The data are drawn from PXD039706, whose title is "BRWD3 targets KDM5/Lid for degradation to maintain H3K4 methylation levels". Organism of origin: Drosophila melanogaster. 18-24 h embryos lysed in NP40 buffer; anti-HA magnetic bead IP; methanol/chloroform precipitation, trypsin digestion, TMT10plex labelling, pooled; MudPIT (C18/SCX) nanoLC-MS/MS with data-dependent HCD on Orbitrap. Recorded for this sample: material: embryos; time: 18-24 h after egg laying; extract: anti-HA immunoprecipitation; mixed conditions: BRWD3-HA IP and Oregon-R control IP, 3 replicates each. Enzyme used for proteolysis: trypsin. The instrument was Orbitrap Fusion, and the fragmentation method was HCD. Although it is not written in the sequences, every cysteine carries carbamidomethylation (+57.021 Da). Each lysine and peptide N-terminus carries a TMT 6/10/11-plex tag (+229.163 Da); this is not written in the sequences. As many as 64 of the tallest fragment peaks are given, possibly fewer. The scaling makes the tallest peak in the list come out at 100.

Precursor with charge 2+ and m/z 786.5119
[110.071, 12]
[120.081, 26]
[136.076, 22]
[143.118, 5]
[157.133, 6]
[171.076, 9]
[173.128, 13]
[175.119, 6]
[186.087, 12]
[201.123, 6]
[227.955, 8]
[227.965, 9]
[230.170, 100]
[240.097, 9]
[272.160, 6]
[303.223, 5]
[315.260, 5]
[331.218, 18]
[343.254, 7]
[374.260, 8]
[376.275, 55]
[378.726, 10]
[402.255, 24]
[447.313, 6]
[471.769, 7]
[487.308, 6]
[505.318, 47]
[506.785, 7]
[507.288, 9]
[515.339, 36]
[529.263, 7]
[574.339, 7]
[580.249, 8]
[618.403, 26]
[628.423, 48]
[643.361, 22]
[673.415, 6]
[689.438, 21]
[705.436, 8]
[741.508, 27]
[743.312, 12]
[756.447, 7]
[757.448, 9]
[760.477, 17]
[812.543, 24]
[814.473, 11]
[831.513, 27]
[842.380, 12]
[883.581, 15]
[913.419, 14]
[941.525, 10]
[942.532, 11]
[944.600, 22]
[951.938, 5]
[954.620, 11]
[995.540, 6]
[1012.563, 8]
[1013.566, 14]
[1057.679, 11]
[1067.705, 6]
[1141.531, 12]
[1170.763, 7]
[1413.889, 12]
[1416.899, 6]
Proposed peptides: {"TALLLAAAIEK": "99%"}
Formula: C67[13C]8H132N14[15N]2O19 | Precursor error: +1.8 ppm | Bonds covered: 10 of 10 | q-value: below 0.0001 | Measured neutral mass: 1571.009 Da | Residues whose order the peaks leave open: none
Peak labels: intact tag = 230.17, a(1) = 303.22, b(1) = 331.22, a(2) = 374.26, y(1) = 376.28, b(2) = 402.26, y(2)-H2O = 487.31, y(2) = 505.32, b(3) = 515.34, y(3) = 618.40, b(4) = 628.42, y(4) = 689.44, b(5) = 741.51, y(5) = 760.48, b(6) = 812.54, y(6) = 831.51, b(7) = 883.58, y(7) = 944.60, b(8) = 954.62, y(8) = 1057.68, b(9) = 1067.71, y(9) = 1170.76